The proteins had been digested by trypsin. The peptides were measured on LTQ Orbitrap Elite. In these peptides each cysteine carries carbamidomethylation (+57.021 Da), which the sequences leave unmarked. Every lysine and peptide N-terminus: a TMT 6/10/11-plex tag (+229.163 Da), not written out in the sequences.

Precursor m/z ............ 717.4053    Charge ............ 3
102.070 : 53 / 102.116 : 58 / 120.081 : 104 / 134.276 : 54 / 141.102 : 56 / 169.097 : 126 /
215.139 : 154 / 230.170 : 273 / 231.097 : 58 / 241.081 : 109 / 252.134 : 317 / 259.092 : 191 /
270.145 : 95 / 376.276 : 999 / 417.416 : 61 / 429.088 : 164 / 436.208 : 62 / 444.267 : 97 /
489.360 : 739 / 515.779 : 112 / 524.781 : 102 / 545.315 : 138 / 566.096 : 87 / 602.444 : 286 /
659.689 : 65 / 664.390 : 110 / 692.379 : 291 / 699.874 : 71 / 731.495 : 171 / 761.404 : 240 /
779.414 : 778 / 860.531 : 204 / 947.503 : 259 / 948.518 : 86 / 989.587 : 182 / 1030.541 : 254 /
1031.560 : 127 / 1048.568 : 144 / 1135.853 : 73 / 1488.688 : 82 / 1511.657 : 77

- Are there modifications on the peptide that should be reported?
  None to report.

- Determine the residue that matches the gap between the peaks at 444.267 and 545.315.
  With a residue mass of 101.048, threonine (T) matches the gap of 101.048.

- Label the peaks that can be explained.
  376.276: y1 | 489.360: y2 | 602.444: y3 | 731.495: y4 | 860.531: y5 | 444.267: b2 | 545.315: b3 | 692.379: b4 | 779.414: b5 | 947.503: b7 | 761.404: b5-H2O | 1030.541: b8-H2O | 664.390: a4 | 141.102: internal PA-CO | 169.097: internal PA | 215.139: internal TI | 231.097: internal EE-CO | 241.081: internal EE-H2O | 252.134: internal PAT-H2O | 259.092: internal EE | 270.145: internal PAT | 120.081: imm(F) | 230.170: whole tag

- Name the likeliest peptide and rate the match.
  {"DVTFSPATIEEELIK": "99%"}

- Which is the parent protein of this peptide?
  Mesencephalic astrocyte-derived neurotrophic factor (Manf, P0C5H9), residues 45 to 59 (not unique: other genes encoding it, 1).

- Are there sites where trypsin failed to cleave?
  The peptide contains none.

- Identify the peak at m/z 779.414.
  You are looking at b5 at m/z 779.414, which corresponds to the first 5 residues (DVTFS), charge 1+.